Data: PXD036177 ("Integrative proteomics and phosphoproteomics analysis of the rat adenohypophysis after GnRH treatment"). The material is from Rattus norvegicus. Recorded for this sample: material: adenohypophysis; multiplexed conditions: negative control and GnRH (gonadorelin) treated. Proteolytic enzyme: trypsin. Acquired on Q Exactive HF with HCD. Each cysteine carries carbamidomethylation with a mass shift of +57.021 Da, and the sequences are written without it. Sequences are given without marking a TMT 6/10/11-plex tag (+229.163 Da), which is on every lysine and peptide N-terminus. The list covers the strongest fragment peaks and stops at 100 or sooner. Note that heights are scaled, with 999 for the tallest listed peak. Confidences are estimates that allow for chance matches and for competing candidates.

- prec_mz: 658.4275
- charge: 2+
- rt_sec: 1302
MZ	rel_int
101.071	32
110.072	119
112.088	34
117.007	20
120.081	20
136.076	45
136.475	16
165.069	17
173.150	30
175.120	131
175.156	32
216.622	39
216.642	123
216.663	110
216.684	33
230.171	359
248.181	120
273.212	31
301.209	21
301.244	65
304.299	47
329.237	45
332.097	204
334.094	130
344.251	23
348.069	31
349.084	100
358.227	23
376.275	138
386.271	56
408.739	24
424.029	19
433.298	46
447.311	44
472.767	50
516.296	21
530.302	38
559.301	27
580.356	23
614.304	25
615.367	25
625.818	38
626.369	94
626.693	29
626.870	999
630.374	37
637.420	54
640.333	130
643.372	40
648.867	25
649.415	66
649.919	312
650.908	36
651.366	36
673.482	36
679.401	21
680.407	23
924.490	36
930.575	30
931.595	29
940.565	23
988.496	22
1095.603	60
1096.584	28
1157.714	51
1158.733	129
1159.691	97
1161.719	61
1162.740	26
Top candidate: RQEILAK [0.40] or RQELLAK [0.40] or another sequence or form [0.20]
Observed mass: 1314.840 Da
Fragment ions (first sequence): 230.17 whole tag, 649.92 p-NH3++, 376.28 y1, 649.42 p-H2O++, 386.27 b1, 447.31 y2, 643.37 b3, 673.48 y4, 112.09 immonium R-NH3, 101.07 immonium Q, 930.58 y6, 940.57 b6